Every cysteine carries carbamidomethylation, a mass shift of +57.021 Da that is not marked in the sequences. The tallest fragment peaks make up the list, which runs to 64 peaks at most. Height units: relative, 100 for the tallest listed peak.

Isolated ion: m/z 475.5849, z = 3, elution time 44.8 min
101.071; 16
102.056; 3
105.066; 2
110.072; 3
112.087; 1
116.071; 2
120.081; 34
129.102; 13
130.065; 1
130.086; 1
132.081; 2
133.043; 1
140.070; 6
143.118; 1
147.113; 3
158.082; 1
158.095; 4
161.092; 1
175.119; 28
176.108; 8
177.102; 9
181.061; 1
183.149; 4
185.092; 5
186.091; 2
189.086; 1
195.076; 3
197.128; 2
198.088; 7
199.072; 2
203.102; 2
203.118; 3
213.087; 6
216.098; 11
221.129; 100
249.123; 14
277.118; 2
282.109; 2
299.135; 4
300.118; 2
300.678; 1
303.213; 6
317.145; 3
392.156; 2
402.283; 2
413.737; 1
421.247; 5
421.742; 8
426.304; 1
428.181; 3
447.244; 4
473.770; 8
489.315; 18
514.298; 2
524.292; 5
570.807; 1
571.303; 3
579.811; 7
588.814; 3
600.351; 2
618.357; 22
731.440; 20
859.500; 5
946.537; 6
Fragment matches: 175.119 y1 | 303.213 y2 | 402.283 y3 | 489.315 y4 | 618.357 y5 | 731.440 y6 | 859.500 y7 | 946.537 y8 | 473.770 y8++ | 524.292 y9++ | 588.814 y10++ | 249.123 b2 | 600.351 y5-H2O | 300.678 y5-H2O++ | 421.247 y7-H2O++ | 421.742 y7-NH3++ | 579.811 y10-H2O++ | 221.129 a2 | 161.092 int(TS-CO) | 189.086 int(TS) | 198.088 int(SQ-H2O) | 216.098 int(SQ) | 277.118 int(FE) | 299.135 int(TSQ-H2O) | 317.145 int(TSQ) | 101.071 imm(Q) | 102.056 imm(E) | 112.087 imm(R-NH3) | 120.081 imm(F)
Assignment: TFETSQLESVKR (confidence 99%)
Calculated monoisotopic mass: 1423.7307 Da
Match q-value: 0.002

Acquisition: The biological source of the sample is Rattus norvegicus. Sample details: material: primary embryonic neurons; time: 7 days in vitro; treatment: TRBP antibody immunoprecipitation. Enzymatic digestion was performed using trypsin. The peptides were measured on Q Exactive Plus.